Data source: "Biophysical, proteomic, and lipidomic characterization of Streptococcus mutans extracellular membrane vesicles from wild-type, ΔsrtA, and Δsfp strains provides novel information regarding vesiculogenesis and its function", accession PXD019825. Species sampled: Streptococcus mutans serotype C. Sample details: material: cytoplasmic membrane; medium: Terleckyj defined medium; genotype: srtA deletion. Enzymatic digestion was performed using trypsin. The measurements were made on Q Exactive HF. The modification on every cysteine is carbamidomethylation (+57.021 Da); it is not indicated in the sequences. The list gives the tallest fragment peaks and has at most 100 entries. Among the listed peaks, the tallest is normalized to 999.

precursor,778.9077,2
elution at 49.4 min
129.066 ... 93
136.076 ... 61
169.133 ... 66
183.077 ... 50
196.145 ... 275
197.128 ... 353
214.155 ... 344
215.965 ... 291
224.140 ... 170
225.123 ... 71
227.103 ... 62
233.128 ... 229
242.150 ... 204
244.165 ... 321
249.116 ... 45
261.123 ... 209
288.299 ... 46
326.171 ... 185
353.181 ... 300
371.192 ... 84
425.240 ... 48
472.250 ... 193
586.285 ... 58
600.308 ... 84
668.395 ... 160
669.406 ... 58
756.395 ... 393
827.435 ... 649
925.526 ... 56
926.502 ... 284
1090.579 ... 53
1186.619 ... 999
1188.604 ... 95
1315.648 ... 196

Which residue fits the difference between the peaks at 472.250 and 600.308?
A residue mass of 128.059, that of glutamine (Q), matches the observed gap of 128.058.

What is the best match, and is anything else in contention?
1. QIEPYVAGVQPAER (0.99)

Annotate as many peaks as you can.
m/z 129.07: internal AG
m/z 136.08: imm. Y
m/z 214.16: a2
m/z 224.14: b2-H2O
m/z 225.12: b2-NH3
m/z 227.10: internal EP
m/z 233.13: internal PY-CO
m/z 242.15: b2
m/z 261.12: internal PY
m/z 353.18: b3-H2O
m/z 371.19: b3
m/z 472.25: y4
m/z 600.31: y5
m/z 756.40: y7
m/z 827.44: y8
m/z 926.50: y9
m/z 1186.62: y11
m/z 1315.65: y12

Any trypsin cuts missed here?
Missed sites: 0.